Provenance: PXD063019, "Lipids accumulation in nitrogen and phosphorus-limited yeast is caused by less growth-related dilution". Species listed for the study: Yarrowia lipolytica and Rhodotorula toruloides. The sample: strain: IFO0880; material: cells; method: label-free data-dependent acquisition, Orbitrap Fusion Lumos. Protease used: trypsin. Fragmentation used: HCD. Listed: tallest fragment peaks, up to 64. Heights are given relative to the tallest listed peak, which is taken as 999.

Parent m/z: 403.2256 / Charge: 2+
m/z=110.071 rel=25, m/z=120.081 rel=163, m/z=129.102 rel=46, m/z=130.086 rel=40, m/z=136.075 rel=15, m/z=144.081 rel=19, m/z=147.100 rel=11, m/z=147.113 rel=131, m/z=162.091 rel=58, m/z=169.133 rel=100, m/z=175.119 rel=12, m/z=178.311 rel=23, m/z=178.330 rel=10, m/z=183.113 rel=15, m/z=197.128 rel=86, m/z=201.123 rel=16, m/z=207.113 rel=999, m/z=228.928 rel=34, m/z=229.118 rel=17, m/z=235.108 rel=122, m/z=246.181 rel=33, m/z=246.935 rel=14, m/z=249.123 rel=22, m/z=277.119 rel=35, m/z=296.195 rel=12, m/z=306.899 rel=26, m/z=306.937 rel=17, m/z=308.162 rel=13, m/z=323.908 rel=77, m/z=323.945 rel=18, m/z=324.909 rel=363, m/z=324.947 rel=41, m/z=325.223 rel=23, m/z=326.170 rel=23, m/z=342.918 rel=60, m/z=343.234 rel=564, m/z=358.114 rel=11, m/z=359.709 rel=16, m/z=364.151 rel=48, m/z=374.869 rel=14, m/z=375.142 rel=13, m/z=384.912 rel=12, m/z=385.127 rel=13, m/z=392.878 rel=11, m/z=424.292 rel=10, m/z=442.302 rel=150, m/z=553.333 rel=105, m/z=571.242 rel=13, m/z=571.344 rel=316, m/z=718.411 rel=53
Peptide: SFEVPVK
Certainty: near certain, 99%
Other contenders: none
PTMs: none | Chemical formula: C38H60N8O11 | Theoretical neutral mass: 804.4382 Da | Mass error: -1.9 ppm | Share of listed intensity explained: 77% | Cleavages seen: 6 of 6 | Precursor neutral mass: 804.437 Da | Order not shown by the fragments: none
Peak identities: a2 = 207.11, y3 = 343.23, y5 = 571.34, immonium F = 120.08, y4 = 442.30, y1 = 147.11, b2 = 235.11, y5-H2O = 553.33, internal VP-CO = 169.13, internal VP = 197.13, y6 = 718.41, b3 = 364.15, y1-H2O = 129.10, y1-NH3 = 130.09, internal FE = 277.12, y2 = 246.18, internal EVP = 326.17, y3-H2O = 325.22, internal FE-CO = 249.12, internal EV = 229.12, internal EV-CO = 201.12, y6²⁺ = 359.71, internal EVP-H2O = 308.16, internal VPV = 296.20, y4-H2O = 424.29